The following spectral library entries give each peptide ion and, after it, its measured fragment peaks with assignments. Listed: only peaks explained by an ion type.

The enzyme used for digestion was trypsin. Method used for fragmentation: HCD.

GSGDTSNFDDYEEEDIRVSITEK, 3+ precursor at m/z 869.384
120.0811  15 <imm(F)>
129.1025  61 <y1-18>
130.0865  18 <y1-17>
136.0758  51 <imm(Y)>
145.0609  34 <b2>
147.1130  53 <y1>
202.0820  13 <b3>
217.0821  18 <internal DT>
258.1454  17 <y2-18>
260.0878  19 <internal SGD>
274.1035  19 <internal GDT>
276.1561  12 <y2>
317.1095  14 <b4>
377.2028  47 <y3>
400.1454  16 <b5-18>
418.1563  20 <b5>
724.3674  13 <y12^2>
724.8671  15 <y12^2 13C>
805.9001  64 <y13^2>
863.4133  53 <y14^2>
920.9277  100 <y15^2>
945.5734  40 <y8>
994.4622  86 <y16^2>
1051.4879  32 <y17^2>
1051.9823  52 <y17^2 13C>
1094.9984  34 <y18^2>
1145.5214  40 <y19^2>
1318.6786  37 <y11>
1447.7166  13 <y12>
Confidence: very high

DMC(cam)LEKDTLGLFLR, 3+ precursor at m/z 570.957
120.0810  42 <imm(F)>
133.0430  16 <imm(C(cam))>
175.1191  33 <y1>
215.1389  13 <internal TL>
219.0800  29 <a2>
243.1338  13 <internal LE>
247.0743  14 <b2>
288.2029  12 <y2>
407.1044  16 <b3>
435.2710  38 <y3>
548.3549  15 <y4>
605.3766  100 <y5>
718.4602  19 <y6>
819.5073  17 <y7>
934.5378  25 <y8>
Confidence: very high

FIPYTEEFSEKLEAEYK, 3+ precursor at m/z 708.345
120.0809  100 <imm(F)>
129.1023  49 <y1-18>
130.0863  12 <y1-17>
136.0757  49 <imm(Y)>
147.1128  31 <y1>
231.0973  10 <internal TE>
233.1284  64 <internal PY-28>
233.1648  87 <a2>
261.1234  24 <internal PY>
261.1600  14 <b2>
310.1758  45 <y2>
362.1706  10 <internal PYT>
491.2131  9 <internal PYTE>
510.2552  16 <y4>
620.2563  8 <internal PYTEE>
639.2979  16 <y5>
686.8345  11 <y11^2>
752.3804  17 <y6>
801.8792  46 <y13^2>
880.4719  12 <y7>
883.4066  21 <y14^2>
931.9346  23 <y15^2>
1009.5205  9 <y8>
1096.5531  19 <y9>
1243.6169  15 <y10>
1372.6626  10 <y11>
Confidence: very high